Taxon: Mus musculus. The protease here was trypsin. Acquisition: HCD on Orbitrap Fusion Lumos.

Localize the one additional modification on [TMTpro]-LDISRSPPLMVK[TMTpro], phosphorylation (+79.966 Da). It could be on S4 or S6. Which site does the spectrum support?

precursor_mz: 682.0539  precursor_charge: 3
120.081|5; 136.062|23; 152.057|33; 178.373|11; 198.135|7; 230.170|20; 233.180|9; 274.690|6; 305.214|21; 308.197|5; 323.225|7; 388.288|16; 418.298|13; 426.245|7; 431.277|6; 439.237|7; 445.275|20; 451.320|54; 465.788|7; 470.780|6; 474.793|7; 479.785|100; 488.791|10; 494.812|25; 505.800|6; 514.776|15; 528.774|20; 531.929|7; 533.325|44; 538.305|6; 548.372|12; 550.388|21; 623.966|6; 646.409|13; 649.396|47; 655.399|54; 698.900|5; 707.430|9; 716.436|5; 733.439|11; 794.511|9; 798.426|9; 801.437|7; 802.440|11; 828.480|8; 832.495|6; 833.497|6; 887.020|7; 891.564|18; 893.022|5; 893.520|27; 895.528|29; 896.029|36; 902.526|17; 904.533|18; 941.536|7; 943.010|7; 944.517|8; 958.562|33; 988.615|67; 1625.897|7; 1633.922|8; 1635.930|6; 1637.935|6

The ion evidence from b5++ at 445.275 and b4 at 733.439 matches a modified S6 and not a modification on S4. The residue carrying it is S6: [TMTpro]-LDISRS[Phospho]PPLMVK[TMTpro].

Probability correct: 0.99
Labelled peaks: b6-H3PO4++ at 479.785 | y6 at 988.615 | y1 at 451.320 | p-H3PO4+++ at 649.396 | b2 at 533.325 | b6-H3PO4 at 958.562 | y6++ at 494.812 | y2 at 550.388 | tag ion at 305.214 | b6++ at 528.774 | b5++ at 445.275 | y5 at 891.564 | b3 at 646.409 | b1 at 418.298 | b4 at 733.439 | y4 at 794.511 | y10-H3PO4++ at 707.430 | int(PPLM) at 439.237 | int(PPLMV) at 538.305 | int(PPL) at 308.197 | b10-H3PO4++ at 698.900